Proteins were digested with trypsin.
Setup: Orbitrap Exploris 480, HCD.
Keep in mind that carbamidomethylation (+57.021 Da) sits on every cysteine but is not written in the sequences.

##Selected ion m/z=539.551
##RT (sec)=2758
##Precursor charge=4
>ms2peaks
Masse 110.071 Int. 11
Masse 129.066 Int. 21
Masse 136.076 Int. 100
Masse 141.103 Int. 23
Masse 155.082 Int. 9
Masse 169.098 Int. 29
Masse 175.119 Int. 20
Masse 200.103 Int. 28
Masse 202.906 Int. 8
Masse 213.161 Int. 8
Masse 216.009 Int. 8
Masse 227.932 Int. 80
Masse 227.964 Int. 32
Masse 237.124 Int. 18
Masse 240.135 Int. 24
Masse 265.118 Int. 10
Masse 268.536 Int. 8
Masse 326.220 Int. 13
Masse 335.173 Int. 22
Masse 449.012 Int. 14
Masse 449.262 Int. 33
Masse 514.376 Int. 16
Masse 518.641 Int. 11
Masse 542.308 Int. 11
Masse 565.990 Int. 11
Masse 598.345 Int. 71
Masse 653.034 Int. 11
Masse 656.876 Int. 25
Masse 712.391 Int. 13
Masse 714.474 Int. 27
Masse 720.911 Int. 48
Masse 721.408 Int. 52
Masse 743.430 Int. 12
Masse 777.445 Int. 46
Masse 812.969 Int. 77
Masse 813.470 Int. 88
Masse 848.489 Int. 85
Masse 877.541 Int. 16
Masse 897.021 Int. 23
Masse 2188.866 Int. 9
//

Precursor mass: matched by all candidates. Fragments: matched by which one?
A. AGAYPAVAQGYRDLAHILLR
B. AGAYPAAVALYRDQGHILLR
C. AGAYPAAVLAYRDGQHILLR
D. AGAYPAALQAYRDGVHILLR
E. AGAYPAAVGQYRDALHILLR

Answer: D
Ion types: b and y; matched: 11 for A, 13 for B, 13 for C, 15 for D and 13 for E.

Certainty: 0.99
Explained peaks: 175.119 y1, 514.376 y4, 326.220 y5(2+), 656.876 y11(2+), 720.911 y12(2+), 777.445 y13(2+), 518.641 y13(3+), 812.969 y14(2+), 542.308 y14(3+), 848.489 y15(2+), 565.990 y15(3+), 897.021 y16(2+), 598.345 y16(3+), 129.066 b2, 200.103 b3, 712.391 y12-NH3(2+), 141.103 internal PA-CO, 169.098 internal PA, 240.135 internal PAA, 110.071 H immonium, 136.076 Y immonium, 721.408 y12(2+) 13C, 813.470 y14(2+) 13C